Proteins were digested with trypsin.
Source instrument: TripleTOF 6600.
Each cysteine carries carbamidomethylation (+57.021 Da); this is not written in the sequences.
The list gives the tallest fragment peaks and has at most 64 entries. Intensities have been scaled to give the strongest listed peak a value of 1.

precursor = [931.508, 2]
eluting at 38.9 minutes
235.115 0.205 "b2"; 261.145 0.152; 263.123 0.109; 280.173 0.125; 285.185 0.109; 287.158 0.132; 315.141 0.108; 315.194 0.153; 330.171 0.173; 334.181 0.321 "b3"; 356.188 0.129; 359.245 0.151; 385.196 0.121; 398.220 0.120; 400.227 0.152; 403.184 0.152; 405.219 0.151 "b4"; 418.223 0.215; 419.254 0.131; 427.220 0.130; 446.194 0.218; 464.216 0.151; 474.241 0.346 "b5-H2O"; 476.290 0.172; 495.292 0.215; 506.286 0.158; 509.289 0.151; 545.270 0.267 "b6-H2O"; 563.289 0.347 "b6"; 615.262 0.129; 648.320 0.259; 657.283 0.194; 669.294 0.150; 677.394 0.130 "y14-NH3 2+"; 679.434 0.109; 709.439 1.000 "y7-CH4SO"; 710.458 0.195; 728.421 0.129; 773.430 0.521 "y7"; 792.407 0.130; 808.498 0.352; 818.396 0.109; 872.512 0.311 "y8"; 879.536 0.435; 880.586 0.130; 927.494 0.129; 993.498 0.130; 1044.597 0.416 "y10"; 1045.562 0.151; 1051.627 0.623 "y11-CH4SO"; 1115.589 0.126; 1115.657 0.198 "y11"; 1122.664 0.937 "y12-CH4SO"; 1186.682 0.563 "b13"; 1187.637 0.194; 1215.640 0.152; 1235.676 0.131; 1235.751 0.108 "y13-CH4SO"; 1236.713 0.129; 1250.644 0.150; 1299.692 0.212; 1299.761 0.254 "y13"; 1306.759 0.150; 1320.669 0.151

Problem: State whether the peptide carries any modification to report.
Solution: Yes, this peptide has oxidation on M17.

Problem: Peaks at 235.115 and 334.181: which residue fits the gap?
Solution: They sit 99.066 apart, and that matches valine (V) (residue mass 99.068).

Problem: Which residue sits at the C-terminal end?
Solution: It is arginine (R).

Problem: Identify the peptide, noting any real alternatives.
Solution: YAVASAIAATAVPALVM[Oxidation]AR, 0.95

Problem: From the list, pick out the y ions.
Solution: y7, y8, y10, y11 and y13.

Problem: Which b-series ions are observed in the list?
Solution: b2, b3, b4, b6 and b13.